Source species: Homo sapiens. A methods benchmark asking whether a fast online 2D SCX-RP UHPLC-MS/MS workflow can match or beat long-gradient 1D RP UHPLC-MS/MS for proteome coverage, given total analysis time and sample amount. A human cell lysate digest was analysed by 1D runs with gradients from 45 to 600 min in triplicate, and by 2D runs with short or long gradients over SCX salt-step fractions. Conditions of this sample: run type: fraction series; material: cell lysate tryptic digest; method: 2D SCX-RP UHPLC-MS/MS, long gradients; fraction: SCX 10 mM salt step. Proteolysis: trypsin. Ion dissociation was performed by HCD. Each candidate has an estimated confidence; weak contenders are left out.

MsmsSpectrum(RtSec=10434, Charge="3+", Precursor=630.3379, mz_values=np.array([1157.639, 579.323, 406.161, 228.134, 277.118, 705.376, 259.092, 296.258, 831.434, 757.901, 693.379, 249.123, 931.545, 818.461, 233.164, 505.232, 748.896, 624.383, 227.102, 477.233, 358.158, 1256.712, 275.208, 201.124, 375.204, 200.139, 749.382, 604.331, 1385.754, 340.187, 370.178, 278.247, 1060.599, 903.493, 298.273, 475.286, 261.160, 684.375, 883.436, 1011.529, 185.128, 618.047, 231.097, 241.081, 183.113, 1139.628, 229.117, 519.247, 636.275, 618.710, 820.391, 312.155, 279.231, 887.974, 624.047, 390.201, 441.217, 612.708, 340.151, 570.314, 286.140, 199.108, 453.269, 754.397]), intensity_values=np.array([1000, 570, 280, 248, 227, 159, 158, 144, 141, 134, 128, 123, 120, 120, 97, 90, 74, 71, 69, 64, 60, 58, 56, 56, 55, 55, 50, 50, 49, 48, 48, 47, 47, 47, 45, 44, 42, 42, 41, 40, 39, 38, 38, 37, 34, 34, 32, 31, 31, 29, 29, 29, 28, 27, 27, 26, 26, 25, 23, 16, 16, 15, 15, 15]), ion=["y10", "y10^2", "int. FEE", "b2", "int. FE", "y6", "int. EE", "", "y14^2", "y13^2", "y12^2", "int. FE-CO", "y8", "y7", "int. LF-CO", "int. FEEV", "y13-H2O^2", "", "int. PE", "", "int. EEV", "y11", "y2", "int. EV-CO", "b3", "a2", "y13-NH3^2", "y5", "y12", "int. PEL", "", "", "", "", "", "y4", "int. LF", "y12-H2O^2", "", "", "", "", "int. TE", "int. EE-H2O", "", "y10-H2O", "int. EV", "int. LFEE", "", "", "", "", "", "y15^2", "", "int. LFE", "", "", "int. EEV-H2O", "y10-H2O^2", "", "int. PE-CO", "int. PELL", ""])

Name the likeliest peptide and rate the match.
1) [Carbamyl]-ALFEEVPELLTEAEKK	very high, 99%